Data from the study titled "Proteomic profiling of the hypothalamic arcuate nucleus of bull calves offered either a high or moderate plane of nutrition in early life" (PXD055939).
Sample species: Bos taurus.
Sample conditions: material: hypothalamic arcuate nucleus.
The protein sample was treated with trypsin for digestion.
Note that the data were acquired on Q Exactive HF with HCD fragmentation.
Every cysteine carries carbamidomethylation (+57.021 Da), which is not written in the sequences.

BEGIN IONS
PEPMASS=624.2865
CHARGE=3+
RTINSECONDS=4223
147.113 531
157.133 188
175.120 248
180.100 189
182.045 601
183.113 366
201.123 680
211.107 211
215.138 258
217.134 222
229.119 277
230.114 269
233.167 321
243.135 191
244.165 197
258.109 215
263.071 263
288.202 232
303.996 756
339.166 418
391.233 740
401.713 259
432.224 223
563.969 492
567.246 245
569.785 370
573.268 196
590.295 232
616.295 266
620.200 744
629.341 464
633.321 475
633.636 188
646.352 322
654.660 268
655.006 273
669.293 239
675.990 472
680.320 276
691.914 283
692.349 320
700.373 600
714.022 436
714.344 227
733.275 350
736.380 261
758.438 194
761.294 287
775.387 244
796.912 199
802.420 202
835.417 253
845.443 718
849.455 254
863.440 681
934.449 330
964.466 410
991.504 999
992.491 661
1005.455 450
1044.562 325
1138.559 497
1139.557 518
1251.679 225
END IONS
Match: DM(ox)DNQIFGAYATHPFK
Reliability: 99%
Could also be: none in contention
Modifications: oxidation on M2 | Formula: C84H119N21O26S | Calculated mass: 1869.8356 Da | Precursor mass error: +1.1 ppm | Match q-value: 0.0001 | Protein: Oxidation resistance protein 1 (NCOA7, F1MP72) | Location: 834-849 | Organism: Bos taurus | Measured neutral mass: 1869.838 Da
Ion assignments:
mz,ion
147.113,y1
263.071,b2
391.233,y3
432.224,y7^2+
569.785,y10^2+
620.200,b5
629.341,y5
700.373,y6
733.275,b6
845.443,y7-18
863.440,y7
991.504,y9
1138.559,y10
1139.557,y10 13C